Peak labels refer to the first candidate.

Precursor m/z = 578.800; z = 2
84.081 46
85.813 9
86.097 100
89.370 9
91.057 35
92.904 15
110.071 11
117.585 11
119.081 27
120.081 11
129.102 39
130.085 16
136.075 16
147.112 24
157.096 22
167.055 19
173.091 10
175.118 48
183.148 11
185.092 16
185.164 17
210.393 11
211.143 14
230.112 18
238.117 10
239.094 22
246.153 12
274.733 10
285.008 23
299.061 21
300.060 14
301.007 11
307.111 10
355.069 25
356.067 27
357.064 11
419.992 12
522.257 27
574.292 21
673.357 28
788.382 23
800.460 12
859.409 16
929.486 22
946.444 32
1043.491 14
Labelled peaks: y1 = 175.12 | y5 = 574.29 | y6 = 673.36 | y7 = 788.38 | y8 = 859.41 | y9 = 946.44 | y10 = 1043.49 | y10^2 = 522.26 | b2 = 211.14 | a2 = 183.15 | immonium L/I = 86.10
Match: LPSADVGQVDR, probability 0.99
Modifications: none; Molecular formula: C48H81N15O18; Calculated mass: 1155.5884 Da; Source protein: Probable inorganic carbon transporter subunit DabA (dabA, A0A0K2GEN9); Location: 369-379; Organism: Nitrospira moscoviensis

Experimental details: The sample derives from Nitrospira moscoviensis. Sample conditions: run type: fraction series; strain: M-1; genome: NZ_CP011801.1; material: cells; medium: NOB mineral salts medium with nitrite; setting: membrane bioreactor, steady state; extract: soluble protein fraction, high pH reversed-phase fractionated; fraction: high pH fraction 2. Digestion enzyme: trypsin. The data come from Q Exactive.